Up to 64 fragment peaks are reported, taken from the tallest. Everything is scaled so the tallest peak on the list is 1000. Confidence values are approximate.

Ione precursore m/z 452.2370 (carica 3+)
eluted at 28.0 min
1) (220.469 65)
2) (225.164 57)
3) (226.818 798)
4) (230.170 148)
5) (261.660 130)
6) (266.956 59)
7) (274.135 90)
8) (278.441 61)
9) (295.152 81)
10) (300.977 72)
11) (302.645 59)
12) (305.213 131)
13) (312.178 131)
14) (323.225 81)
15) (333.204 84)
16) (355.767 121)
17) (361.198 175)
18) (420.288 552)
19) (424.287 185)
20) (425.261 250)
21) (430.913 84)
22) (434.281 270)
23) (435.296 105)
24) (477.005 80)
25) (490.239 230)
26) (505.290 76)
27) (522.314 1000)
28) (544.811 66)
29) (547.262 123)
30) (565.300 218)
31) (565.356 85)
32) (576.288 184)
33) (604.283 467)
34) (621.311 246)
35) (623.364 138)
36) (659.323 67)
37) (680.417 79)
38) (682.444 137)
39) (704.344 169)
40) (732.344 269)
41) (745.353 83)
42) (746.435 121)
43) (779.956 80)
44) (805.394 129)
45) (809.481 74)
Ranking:
1) RGFEGGQTPLHR [very high]
Elemental formula: C58H91N21O17 | Theoretical neutral mass: 1353.6902 Da | Mass error: -0.7 ppm | Bonds covered: 8 of 11 | Protein match: Large ribosomal subunit protein uL15 (rplO, Q6MJ31) | Location: 49-60 | Protein's organism: Bdellovibrio bacteriovorus | Order not fixed by the main ion series: R1-F3, H11-R12
Peak annotations: 522.314 [y4]; 604.283 [b6]; 732.344 [b7]; 425.261 [y3]; 490.239 [b4]; 576.288 [a6]; 361.198 [b3]; 704.344 [a7]; 623.364 [y5]; 312.178 [y2]; 261.660 [y4 2+]; 547.262 [b5]; 274.135 [b5 2+]; 333.204 [a3]; 295.152 [y2-NH3]; 505.290 [y4-NH3]; 302.645 [b6 2+]

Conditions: Digested with trypsin. Acquired on Orbitrap Fusion Lumos.